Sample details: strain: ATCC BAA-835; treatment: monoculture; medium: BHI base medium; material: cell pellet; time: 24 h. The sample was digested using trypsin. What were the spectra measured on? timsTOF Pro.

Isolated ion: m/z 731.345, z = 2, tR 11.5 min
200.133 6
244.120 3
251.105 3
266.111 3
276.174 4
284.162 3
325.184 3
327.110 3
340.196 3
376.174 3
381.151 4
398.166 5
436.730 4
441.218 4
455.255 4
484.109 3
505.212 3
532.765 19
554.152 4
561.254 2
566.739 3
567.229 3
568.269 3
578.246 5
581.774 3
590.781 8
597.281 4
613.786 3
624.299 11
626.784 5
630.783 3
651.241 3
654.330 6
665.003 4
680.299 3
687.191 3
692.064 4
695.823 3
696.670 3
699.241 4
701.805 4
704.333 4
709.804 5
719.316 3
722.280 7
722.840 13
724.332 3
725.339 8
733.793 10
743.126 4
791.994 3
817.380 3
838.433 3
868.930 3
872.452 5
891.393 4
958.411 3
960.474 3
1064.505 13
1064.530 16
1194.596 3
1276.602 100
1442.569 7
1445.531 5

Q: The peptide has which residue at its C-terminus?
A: K, that is, lysine.

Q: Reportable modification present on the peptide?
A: Nope.

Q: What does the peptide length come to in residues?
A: Number of residues: 13.

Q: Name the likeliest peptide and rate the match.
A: ANPDPEITYQDAK
Certainty: near certain

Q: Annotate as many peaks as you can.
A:
266.111	b3-NH3
398.166	b4
532.765	y9++
581.774	y10-NH3++
624.299	y5
695.823	y12++
722.840	p-NH3++
725.339	y6
838.433	y7
1064.530	y9
1276.602	y11

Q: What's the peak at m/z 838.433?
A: m/z 838.433 = y7; the last 7 residues (ITYQDAK), charge 1+.

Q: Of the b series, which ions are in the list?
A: b4.

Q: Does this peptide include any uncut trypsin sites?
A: None.

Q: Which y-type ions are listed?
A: y5, y6, y7, y9, y11 and y12.